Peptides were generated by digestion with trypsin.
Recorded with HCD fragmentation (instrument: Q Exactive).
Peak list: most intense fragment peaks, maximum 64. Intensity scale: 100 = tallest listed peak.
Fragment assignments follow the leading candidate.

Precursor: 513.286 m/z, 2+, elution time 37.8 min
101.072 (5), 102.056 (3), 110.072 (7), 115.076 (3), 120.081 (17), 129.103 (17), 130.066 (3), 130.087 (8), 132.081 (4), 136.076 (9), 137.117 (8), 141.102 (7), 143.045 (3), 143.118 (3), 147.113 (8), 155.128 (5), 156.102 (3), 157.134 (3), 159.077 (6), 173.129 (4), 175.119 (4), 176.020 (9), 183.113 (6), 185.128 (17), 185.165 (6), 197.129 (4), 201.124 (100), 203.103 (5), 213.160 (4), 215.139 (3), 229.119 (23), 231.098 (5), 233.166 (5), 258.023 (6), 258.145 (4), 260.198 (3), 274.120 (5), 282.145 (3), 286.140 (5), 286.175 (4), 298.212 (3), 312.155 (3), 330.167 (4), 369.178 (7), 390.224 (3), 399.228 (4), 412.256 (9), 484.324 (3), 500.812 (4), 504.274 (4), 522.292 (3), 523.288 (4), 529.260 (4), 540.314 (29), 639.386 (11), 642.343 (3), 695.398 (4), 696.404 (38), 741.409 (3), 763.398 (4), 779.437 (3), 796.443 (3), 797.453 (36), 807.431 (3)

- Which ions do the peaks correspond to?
  101.07 [immonium Q], 159.08 [int TG], 185.13 [y1], 197.13 [int LT-H2O], 201.12 [a2], 215.14 [int LT], 229.12 [b2], 258.15 [int TGV], 298.21 [y2], 312.16 [b3-H2O], 330.17 [b3], 369.18 [b4-H2O], 390.22 [y7-H2O^2+], 399.23 [y7^2+], 412.26 [y3], 523.29 [y4-NH3], 540.31 [y4], 639.39 [y5], 696.40 [y6], 779.44 [y7-H2O], 797.45 [y7]

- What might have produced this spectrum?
  DLTGVQNLR[+10.0083], probability 0.99

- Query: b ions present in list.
  b2 and b3.

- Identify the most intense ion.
  m/z 201.124 corresponds to a2, i.e. the first 2 residues (DL), charge 1+, minus CO.